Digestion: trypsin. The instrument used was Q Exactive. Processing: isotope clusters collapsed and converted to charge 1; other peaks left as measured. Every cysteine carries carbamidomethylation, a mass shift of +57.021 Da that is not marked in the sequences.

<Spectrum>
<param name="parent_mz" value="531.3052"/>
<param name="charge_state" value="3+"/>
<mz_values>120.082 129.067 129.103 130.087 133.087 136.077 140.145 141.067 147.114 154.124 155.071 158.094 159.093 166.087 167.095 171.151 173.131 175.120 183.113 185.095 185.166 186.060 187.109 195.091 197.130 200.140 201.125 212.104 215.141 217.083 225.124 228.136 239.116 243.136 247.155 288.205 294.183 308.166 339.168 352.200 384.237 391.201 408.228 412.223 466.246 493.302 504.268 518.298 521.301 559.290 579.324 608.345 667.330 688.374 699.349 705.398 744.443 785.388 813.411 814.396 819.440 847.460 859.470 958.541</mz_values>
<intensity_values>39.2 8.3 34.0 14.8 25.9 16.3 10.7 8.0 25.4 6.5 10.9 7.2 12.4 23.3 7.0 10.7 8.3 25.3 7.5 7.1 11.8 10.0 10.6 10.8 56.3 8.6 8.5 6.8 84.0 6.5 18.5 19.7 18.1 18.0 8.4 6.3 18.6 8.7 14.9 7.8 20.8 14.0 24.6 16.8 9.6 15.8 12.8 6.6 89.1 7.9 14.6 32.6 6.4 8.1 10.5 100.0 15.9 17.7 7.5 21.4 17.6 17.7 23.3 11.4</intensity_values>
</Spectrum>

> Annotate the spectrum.
175.120 = y1 | 288.205 = y2 | 744.443 = y6 | 859.470 = y7 | 958.541 = y8 | 384.237 = b3 | 521.301 = b4 | 158.094 = y1-NH3 | 504.268 = b4-NH3 | 493.302 = a4

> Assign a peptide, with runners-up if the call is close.
* RLNHLVDSLQQLR [99%]

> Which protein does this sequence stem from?
Nuclear pore complex protein Nup214 (NUP214, P35658), residues 874 to 886.